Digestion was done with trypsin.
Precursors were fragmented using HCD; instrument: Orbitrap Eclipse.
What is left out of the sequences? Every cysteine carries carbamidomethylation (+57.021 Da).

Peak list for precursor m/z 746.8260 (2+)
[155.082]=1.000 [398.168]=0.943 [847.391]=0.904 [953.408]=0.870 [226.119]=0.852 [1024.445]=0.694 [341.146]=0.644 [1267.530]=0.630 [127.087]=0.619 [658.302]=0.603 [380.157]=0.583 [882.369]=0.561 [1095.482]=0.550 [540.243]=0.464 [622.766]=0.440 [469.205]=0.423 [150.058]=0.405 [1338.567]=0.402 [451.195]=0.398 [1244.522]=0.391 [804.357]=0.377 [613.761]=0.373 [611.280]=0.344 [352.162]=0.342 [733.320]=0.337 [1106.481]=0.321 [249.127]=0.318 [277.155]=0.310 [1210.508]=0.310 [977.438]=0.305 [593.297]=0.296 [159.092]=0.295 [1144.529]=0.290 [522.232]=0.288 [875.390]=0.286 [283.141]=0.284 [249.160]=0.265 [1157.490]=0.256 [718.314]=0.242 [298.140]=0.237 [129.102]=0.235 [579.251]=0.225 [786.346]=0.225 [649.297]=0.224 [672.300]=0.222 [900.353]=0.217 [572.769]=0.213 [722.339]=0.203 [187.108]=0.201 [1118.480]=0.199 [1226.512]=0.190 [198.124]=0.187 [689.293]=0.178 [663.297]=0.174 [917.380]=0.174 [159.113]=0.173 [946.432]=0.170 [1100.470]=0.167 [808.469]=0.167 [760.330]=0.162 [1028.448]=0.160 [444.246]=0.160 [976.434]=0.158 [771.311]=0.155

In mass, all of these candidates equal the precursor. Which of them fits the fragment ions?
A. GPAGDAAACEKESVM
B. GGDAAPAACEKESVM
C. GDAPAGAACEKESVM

The answer is A. Count of matched b and y ions: 27 for A, 19 for B and 20 for C.

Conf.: 99%
Assignments: y1 = 150.058 | y2 = 249.127 | y5 = 593.297 | y6 = 722.339 | y7 = 882.369 | y8 = 953.408 | y9 = 1024.445 | y10 = 1095.482 | y11 = 1210.508 | y12 = 1267.530 | y13 = 1338.567 | y14^2 = 718.314 | b2 = 155.082 | b3 = 226.119 | b4 = 283.141 | b5 = 398.168 | b6 = 469.205 | b7 = 540.243 | b8 = 611.280 | b9 = 771.311 | b10 = 900.353 | b11 = 1028.448 | b12 = 1157.490 | b12^2 = 579.251 | b13 = 1244.522 | b13^2 = 622.766 | b14^2 = 672.300 | b5-H2O = 380.157 | b6-H2O = 451.195 | b7-H2O = 522.232 | b13-H2O = 1226.512 | b13-H2O^2 = 613.761 | b14-H2O^2 = 663.297 | a2 = 127.087 | a3 = 198.124 | int. SV-CO = 159.113 | int. SV = 187.108 | int. PAGD = 341.146 | int. KESV = 444.246